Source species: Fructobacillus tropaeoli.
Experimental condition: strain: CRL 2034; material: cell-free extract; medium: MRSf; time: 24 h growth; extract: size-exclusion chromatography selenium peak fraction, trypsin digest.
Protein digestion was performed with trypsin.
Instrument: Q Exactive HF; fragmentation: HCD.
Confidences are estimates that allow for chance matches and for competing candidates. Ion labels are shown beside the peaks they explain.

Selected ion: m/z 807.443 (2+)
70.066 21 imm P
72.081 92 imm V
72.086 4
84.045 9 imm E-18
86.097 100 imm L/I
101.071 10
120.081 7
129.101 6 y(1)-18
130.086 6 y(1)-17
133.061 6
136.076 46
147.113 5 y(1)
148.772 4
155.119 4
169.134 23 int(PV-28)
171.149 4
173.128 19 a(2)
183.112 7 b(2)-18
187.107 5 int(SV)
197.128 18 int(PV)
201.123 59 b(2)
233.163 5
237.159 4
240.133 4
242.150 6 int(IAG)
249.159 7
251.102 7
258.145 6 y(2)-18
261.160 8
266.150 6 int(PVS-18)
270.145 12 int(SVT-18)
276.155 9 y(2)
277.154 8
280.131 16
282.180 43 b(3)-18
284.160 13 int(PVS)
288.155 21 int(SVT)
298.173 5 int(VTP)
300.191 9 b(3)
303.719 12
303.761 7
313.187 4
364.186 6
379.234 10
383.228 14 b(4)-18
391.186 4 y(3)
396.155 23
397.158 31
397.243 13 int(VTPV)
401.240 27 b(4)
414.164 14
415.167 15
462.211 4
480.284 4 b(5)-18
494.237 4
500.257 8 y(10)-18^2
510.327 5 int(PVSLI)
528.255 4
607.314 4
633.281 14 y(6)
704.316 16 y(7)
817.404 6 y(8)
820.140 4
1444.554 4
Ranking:
* ISVTPVSLIAGNADEK: almost certain, 99%
PTMs: none; Elemental formula: C70H120N18O25; Theoretical neutral mass: 1612.8672 Da; Matched intensity: 68%; Taxon: Fructobacillus tropaeoli; Neutral mass: 1612.871 Da; Order not fixed by the main ion series: I1-S2, P5-L8, G11-A13